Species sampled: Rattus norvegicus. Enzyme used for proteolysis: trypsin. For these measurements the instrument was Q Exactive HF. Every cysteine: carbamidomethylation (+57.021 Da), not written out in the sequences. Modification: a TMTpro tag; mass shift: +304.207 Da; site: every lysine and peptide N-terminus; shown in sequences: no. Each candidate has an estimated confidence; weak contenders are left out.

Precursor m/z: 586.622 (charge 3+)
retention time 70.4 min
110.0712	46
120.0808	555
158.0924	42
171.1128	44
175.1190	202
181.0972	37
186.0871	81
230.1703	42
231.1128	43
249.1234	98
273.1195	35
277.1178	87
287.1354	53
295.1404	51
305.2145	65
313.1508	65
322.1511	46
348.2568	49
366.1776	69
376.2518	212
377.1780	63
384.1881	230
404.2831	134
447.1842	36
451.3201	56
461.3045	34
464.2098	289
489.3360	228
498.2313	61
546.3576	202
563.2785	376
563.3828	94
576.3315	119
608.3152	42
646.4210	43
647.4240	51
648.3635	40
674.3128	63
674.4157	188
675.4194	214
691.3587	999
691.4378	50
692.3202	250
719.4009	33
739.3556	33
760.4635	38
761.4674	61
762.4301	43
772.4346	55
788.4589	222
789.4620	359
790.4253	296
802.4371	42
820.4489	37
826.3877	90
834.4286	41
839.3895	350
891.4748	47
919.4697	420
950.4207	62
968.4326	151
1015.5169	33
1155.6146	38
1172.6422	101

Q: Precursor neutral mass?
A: 1756.844 Da, calculated as (m/z − 1.00728) × 3.

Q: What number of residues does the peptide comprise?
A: 13 residues in total.

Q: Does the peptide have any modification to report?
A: No, there is none to report.

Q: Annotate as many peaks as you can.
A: b4 691.3587; imm. F 120.0808; b6 919.4697; y5 563.2785; y7 839.3895; b5 790.4253; y4 464.2098; y6 692.3202; y1 175.1190; y8 968.4326; b1 404.2831; b3 576.3315; internal-EF-CO 249.1234; internal-EF 277.1178; whole tag 305.2145; y6-H2O 674.3128; y3 377.1780; y8-H2O 950.4207; a6 891.4748; a5 762.4301; y1-NH3 158.0924; y4-NH3 447.1842; y2-NH3 273.1195; b2 461.3045

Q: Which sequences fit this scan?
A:
#1 VGDDVEFEVSSDR, probability 99%

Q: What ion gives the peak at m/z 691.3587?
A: You are looking at b4 at m/z 691.3587, which corresponds to the first 4 residues (VGDD), charge 1+.

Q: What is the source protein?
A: Cold shock domain-containing protein E1 (Csde1, P18395), residues 65 to 77; number of other genes with the same peptide: 1.

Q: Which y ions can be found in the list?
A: y1, y3, y4, y5, y6, y7 and y8.

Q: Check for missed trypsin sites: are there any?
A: Missed sites: 0.